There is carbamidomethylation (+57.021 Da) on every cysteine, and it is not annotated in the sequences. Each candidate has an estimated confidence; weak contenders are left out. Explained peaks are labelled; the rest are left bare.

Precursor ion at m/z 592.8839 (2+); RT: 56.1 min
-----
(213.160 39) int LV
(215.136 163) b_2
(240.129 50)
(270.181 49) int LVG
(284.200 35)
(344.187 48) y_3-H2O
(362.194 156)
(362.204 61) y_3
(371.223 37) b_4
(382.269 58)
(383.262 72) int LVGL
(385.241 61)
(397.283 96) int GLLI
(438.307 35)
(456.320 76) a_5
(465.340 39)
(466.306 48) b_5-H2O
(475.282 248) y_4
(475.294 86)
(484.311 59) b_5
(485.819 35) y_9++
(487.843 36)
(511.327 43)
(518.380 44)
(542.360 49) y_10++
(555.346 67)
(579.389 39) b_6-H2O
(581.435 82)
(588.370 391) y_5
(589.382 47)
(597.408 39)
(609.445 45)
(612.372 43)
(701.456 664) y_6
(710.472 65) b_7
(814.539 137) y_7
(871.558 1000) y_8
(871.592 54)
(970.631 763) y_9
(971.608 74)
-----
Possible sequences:
  TLVGLLIIQSK | 0.99
Modifications: none | Formula: C55H101N13O15 | Calculated mass: 1183.7540 Da | Intensity explained: 79% | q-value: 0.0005 | From protein: Helicase ATP-binding domain-containing protein (NEF87_001046, A0ABY6HQD2) | Protein's organism: Candidatus Lokiarchaeum | Order not fixed by the main ion series: Q9-K11

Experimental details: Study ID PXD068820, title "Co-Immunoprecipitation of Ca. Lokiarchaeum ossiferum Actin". Organism(s): Candidatus Lokiarchaeum ossiferum. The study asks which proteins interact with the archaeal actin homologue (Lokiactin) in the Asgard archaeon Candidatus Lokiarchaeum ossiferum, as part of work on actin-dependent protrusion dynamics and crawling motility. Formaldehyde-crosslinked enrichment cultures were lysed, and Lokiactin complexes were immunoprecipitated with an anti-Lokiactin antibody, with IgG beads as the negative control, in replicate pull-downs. Recorded for this sample: material: formaldehyde-crosslinked cell lysate; treatment: IgG beads (control); extract: immunoprecipitation, on-bead digest. Protein digestion was performed with trypsin. Spectrometer: timsTOF HT.